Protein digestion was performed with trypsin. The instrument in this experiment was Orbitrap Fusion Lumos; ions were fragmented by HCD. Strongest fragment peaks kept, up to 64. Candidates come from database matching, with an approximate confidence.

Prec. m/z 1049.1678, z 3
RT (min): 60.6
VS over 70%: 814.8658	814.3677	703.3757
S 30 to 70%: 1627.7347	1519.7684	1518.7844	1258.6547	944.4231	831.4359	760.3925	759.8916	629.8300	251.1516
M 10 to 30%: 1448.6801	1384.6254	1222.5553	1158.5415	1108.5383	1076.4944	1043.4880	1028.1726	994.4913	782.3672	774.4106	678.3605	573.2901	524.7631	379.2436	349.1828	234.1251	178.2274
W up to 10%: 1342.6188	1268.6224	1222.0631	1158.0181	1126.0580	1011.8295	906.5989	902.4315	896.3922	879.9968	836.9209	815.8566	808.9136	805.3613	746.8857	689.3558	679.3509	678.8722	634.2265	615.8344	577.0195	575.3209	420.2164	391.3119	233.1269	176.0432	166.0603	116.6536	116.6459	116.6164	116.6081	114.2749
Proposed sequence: IHKPHFC(cam)QPLPYPGMSM(ox)NYGAP(ox)GLASSR
How sure: medium
Not ruled out: IHKPHFC(cam)QPLPYPGM(ox)SMNYGAP(ox)GLASSR - very low
The doubt is over which residue is modified.
Measured neutral mass: 3144.482 Da
Identified fragments for the leading candidate:
251.1516	b2
349.1828	y3
379.2436	b3
420.2164	y4
524.7631	b8(2+)
573.2901	b9(2+)
629.8300	b10(2+)
678.3605	b11(2+)
703.3757	y7
759.8916	b12(2+)
760.3925	b12(2+) isotope
774.4106	y8
782.3672	y16-64(2+)
805.3613	y16-18(2+)
814.3677	y16(2+)
814.8658	y16(2+) isotope
831.4359	y9
836.9209	b14(2+)
902.4315	b15(2+)
944.4231	y18(2+)
994.4913	y10
1043.4880	precursor-17(3+)
1076.4944	b18(2+)
1108.5383	y11
1158.0181	b19(2+)
1222.0631	b21(2+)
1222.5553	b21(2+) isotope
1258.6547	b10
1342.6188	y13
1518.7844	b12
1627.7347	y16